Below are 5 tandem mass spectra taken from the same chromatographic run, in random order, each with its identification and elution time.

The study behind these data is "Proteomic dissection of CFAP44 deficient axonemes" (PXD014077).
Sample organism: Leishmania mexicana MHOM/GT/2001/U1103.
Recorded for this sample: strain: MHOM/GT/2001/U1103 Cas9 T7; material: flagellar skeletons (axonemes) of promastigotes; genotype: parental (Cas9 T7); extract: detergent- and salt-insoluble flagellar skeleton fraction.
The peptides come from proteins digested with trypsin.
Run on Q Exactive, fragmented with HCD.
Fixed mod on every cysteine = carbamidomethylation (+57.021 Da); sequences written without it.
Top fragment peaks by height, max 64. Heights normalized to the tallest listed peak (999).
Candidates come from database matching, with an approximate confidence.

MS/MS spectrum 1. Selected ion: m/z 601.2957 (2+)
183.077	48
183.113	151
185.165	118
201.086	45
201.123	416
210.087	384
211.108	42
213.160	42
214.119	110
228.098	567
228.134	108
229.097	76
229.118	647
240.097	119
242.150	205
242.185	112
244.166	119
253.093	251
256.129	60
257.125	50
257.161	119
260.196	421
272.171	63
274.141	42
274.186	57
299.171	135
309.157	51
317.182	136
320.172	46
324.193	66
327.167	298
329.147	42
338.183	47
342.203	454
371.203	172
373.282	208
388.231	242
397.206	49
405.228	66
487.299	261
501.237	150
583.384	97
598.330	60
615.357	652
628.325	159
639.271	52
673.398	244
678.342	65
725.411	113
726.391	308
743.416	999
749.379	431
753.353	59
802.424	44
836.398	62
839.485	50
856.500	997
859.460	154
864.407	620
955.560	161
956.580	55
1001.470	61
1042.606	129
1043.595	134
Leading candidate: SLHDAICMVR (confidence 99%)
Identified fragments:
274.186 → y2+
405.228 → y3+
678.342 → y5+
749.379 → y6+
864.407 → y7+
1001.470 → y8+
501.237 → y8++
201.123 → b2+
338.183 → b3+
257.161 → y2-NH3+
183.113 → b2-H2O+
320.172 → b3-H2O+
RT: 36.6 min

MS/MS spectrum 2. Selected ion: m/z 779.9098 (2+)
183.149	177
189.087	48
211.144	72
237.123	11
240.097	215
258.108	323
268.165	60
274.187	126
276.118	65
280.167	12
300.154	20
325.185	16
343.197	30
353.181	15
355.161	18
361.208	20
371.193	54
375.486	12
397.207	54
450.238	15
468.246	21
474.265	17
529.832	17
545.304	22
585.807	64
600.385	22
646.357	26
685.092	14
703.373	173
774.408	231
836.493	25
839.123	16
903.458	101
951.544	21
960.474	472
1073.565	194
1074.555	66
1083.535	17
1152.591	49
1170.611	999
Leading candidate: TSSLPLGEAGTAAEVR (confidence 99%)
Identified fragments:
274.187 → y2+
474.265 → y4+
545.304 → y5+
646.357 → y6+
703.373 → y7+
774.408 → y8+
903.458 → y9+
960.474 → y10+
1073.565 → y11+
1170.611 → y12+
585.807 → y12++
189.087 → b2+
276.118 → b3+
1152.591 → y12-H2O+
258.108 → b3-H2O+
371.193 → b4-H2O+
468.246 → b5-H2O+
183.149 → int LP-CO
211.144 → int LP
268.165 → int PLG
300.154 → int LGE
397.207 → int PLGE
RT: 42.6 min

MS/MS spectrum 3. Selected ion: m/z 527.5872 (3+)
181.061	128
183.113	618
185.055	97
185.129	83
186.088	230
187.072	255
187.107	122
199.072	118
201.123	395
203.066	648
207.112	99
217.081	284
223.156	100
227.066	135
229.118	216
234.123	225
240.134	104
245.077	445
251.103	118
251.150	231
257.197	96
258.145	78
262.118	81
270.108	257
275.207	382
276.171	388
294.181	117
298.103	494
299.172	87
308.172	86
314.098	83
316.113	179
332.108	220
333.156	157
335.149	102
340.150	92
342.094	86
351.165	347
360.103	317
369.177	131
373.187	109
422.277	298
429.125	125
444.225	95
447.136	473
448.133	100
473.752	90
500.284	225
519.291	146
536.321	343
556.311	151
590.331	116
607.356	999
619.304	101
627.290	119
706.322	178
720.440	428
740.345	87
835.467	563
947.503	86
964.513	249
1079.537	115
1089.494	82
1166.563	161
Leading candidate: EGEVSDEDIANFKK (confidence 99%)
Identified fragments:
275.207 → y2+
422.277 → y3+
536.321 → y4+
607.356 → y5+
720.440 → y6+
835.467 → y7+
964.513 → y8+
1079.537 → y9+
1166.563 → y10+
187.072 → b2+
316.113 → b3+
257.197 → y2-H2O+
519.291 → y4-NH3+
590.331 → y5-NH3+
473.752 → y8-H2O++
298.103 → b3-H2O+
299.172 → int IAN
314.098 → int SDE-H2O
332.108 → int SDE
333.156 → int ANF
342.094 → int DED-H2O
360.103 → int DED
447.136 → int SDED
RT: 33.0 min

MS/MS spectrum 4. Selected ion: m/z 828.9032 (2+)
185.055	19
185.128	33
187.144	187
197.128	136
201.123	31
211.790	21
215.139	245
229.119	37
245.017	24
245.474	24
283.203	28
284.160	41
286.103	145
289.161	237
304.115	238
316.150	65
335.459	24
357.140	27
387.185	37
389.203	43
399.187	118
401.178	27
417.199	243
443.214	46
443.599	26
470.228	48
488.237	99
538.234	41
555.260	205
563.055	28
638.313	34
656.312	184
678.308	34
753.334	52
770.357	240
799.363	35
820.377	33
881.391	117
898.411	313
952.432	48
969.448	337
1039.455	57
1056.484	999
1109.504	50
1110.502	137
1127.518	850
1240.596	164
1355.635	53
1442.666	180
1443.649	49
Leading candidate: LTSDLASAQNTHENR (confidence 99%)
Identified fragments:
289.161 → y2+
555.260 → y4+
656.312 → y5+
770.357 → y6+
898.411 → y7+
969.448 → y8+
1056.484 → y9+
1127.518 → y10+
1240.596 → y11+
1355.635 → y12+
678.308 → y12++
1442.666 → y13+
215.139 → b2+
417.199 → b4+
401.178 → y3-NH3+
538.234 → y4-NH3+
753.334 → y6-NH3+
881.391 → y7-NH3+
952.432 → y8-NH3+
1039.455 → y9-NH3+
1109.504 → y10-H2O+
1110.502 → y10-NH3+
197.128 → b2-H2O+
284.160 → b3-H2O+
399.187 → b4-H2O+
187.144 → a2+
389.203 → a4+
820.377 → prec-NH3++
185.128 → int LA
201.123 → int DL-CO
229.119 → int DL
286.103 → int TSD-H2O
304.115 → int TSD
316.150 → int SDL
387.185 → int SDLA
RT: 20.0 min

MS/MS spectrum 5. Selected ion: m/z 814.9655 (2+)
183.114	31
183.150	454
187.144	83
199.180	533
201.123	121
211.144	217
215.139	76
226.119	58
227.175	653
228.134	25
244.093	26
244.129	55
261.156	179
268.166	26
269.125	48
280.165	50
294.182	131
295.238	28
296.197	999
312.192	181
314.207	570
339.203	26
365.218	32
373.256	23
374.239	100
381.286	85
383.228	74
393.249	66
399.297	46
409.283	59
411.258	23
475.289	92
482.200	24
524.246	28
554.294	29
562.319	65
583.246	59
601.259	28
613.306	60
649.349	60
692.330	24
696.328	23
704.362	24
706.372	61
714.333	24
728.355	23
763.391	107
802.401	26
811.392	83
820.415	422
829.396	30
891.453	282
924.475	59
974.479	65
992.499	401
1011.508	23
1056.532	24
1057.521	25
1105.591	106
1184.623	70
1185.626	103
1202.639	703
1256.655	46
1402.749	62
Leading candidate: ILSLPITAGGGSSTLNK (confidence 99%)
Identified fragments:
261.156 → y2+
374.239 → y3+
475.289 → y4+
562.319 → y5+
649.349 → y6+
706.372 → y7+
763.391 → y8+
820.415 → y9+
891.453 → y10+
992.499 → y11+
1105.591 → y12+
1202.639 → y13+
1402.749 → y15+
227.175 → b2+
314.207 → b3+
244.129 → y2-NH3+
802.401 → y9-H2O+
1184.623 → y13-H2O+
296.197 → b3-H2O+
409.283 → b4-H2O+
199.180 → a2+
183.114 → int LS-H2O
183.150 → int LP-CO
187.144 → int IT-CO
201.123 → int LS
211.144 → int LP
215.139 → int IT
228.134 → int LN
294.182 → int PIT-H2O
312.192 → int PIT
383.228 → int PITA
411.258 → int LSLP
1185.626 → y13-H2O+ isotope
RT: 56.3 min